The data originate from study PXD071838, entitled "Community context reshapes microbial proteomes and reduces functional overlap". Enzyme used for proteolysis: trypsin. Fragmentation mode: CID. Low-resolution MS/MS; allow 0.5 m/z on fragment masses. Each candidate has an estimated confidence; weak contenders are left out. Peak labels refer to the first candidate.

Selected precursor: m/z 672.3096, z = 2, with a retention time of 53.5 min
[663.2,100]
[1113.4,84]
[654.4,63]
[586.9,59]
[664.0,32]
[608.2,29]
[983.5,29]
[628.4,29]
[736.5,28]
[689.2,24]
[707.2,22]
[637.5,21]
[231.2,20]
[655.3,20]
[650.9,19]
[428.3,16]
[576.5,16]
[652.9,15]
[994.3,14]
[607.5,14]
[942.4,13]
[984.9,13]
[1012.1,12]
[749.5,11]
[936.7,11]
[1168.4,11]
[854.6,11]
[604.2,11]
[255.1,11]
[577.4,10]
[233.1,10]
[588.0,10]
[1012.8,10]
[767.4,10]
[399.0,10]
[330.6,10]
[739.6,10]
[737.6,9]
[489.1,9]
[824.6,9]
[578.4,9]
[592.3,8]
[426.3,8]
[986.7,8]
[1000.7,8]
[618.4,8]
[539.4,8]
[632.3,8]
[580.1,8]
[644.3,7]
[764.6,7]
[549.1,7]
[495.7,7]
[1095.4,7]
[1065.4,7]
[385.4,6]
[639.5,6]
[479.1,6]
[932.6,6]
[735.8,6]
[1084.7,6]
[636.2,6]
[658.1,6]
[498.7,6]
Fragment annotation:
ion	m/z
y2	231.2
y4	479.1
y5	580.1
y6	637.5
y7	736.5
b6	608.2
b7	707.2
b11	1113.4
b5-17	428.3
b7-18	689.2
b10-18	994.3
b11-18	1095.4
prec-18(2+)	663.2
y7 13C	737.6
Sequences that fit:
1) AGTNTYVGTFTPD (99%)
Formula: C59H86N14O22
Calculated mass: 1342.6041 Da
Cleavages seen: 5 of 12
From protein: Putative cell wall binding repeat-containing protein (SAMN02745229_04032, A0A1M6G673)
Position in protein: 1380-1392
Observed mass: 1342.605 Da
Cleavage: one end was not made by the enzyme
Order taken from the database: A1-Y6, F10-T11, P12-D13